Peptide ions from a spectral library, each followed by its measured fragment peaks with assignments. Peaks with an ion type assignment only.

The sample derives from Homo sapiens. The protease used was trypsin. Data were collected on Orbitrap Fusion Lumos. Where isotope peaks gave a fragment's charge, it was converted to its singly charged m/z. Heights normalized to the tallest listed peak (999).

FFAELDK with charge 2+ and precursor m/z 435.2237
84.081 35 K-NH3 immonium
86.096 82 L/I immonium
120.081 999 F immonium
129.102 78 y1-H2O+
130.086 44 y1-NH3+
147.113 117 y1+
173.093 34 int AE-CO
191.118 28 int FA-CO
201.087 88 int AE
219.113 58 int FA
244.128 16 y2-H2O+
262.141 166 y2+
267.150 191 a2+
295.145 25 b2+
348.157 55 int FAE
358.162 19 int ELD
375.225 86 y3+
486.256 17 y4-H2O+
504.268 33 y4+
575.306 134 y5+
722.373 76 y6+
Match confidence: 99%

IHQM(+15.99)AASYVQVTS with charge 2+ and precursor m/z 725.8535
110.071 463 H immonium
136.075 602 Y immonium
189.087 152 y2-H2O+
207.098 372 y2+
223.155 271 a2+
251.152 277 b2+
737.341 295 b7-H2O+
755.353 234 b7+
900.408 561 b8-H2O+
918.416 999 b8+
1017.486 745 b9+
1145.540 347 b10+
Match confidence: 99%

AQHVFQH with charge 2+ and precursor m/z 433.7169
84.044 55 Q-NH3 immonium
101.071 69 Q immonium
110.071 999 H immonium
156.077 547 y1+
183.076 59 b2-NH3+
200.103 45 b2+
209.140 141 int HV-CO
237.134 100 int HV
266.125 56 y2-H2O+
267.109 152 y2-NH3+
319.152 52 b3-H2O+
337.163 110 b3+
431.205 87 y3+
530.271 68 y4+
667.328 100 y5+
Match confidence: 90%